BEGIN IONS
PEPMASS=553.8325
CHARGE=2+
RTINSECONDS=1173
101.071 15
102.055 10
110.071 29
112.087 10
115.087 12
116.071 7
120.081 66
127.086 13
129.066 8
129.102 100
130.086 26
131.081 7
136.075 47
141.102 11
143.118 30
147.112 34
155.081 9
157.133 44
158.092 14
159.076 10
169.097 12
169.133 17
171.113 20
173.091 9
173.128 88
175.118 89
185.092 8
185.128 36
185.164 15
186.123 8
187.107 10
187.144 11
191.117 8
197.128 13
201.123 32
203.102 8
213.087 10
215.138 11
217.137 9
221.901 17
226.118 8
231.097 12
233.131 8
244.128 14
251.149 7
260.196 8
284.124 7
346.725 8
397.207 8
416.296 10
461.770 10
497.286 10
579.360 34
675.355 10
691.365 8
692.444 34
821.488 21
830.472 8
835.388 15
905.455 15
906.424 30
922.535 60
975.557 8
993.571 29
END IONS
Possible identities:
1. IATEIYLKR 99%
Mods: none
Chemical formula: C51H87N13O14
Error: +0.8 ppm
Share of listed intensity explained: 37%
Bonds covered: 7 of 8
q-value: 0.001
Neutral mass: 1105.650 Da
Peak labels: y1 175.118; y7 922.535; immonium Y 136.075; a2 157.133; b2 185.128; y4 579.360; y5 692.444; y8 993.571; y6 821.488; y1-NH3 158.092; y7²⁺ 461.770; y3 416.296; immonium R-NH3 112.087; y8²⁺ 497.286; immonium E 102.055; y8-H2O 975.557; b6 691.365; b4-H2O 397.207; y5²⁺ 346.725

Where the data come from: Sample details: organism: Homo sapiens; material: ancient dental calculus; protein fraction: insoluble (GuHCl). Digested with trypsin.